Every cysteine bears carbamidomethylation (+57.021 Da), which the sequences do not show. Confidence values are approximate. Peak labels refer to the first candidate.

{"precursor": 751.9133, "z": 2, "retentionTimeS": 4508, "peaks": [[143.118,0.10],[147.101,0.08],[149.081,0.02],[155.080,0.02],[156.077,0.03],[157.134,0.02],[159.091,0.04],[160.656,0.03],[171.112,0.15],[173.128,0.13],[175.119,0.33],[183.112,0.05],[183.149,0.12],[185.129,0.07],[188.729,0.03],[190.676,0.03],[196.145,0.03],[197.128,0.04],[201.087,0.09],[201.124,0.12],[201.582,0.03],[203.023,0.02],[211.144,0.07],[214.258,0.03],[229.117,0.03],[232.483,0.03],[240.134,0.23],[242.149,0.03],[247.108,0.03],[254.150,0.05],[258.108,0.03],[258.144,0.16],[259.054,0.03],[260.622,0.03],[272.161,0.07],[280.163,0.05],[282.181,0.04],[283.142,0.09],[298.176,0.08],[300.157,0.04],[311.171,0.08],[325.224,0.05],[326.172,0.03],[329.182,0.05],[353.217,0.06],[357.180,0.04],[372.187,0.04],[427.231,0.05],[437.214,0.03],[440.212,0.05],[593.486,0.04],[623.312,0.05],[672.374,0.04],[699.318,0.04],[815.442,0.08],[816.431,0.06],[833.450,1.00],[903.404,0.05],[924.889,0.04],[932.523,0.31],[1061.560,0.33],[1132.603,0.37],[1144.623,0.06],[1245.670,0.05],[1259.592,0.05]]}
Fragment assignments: 175.119 is y(1) +R, 623.312 is y(5), 833.450 is y(7) +PI, 932.523 is y(8) +V, 1061.560 is y(9) +E, 1132.603 is y(10) +A, 1245.670 is y(11) +I, 171.112 is b(2) +GL, 258.144 is b(3) +S, 372.187 is y(3)-NH3, 815.442 is y(7)-H2O, 816.431 is y(7)-NH3, 240.134 is b(3)-H2O, 353.217 is b(4)-H2O, 143.118 is a(2), 157.134 is internal-IA-CO, 173.128 is internal-LS-CO, 183.112 is internal-LS-H2O, 183.149 is internal-PI-CO, 185.129 is internal-IA, 197.128 is internal-VP, 201.087 is internal-AE, 201.124 is internal-LS, 211.144 is internal-PI, 229.117 is internal-EV, 254.150 is internal-SIA-H2O, 272.161 is internal-SIA, 280.163 is internal-PIS-H2O, 298.176 is internal-PIS, 300.157 is internal-AEV, 326.172 is internal-EVP
Proposed peptides:
1. GLSIAEVPISFVDR: high
PTMs: none | Elemental formula: C68H111N17O21 | Precursor mass error: -1.3 ppm | Protein: Dolichol-phosphate mannosyltransferase subunit 1 (MMYC01_202205, A0A175WDL6) | Species: Madurella mycetomatis | Measured neutral mass: 1501.812 Da | Order not fixed by the main ion series: G1-L2, P8-I9, S10-D13

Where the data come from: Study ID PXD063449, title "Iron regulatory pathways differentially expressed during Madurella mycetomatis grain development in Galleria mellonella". The origin of the sample is Madurella mycetomatis. Experimental condition: strain: MM55; material: mycelia; treatment: iron limitation; time: 7 days; medium: iron-deplete yeast nitrogen base with glucose and glutamine, pH 6.5; extract: SDS lysate, FASP tryptic digest. Digestion protease: trypsin. Instrument: Q Exactive (fragmentation by HCD).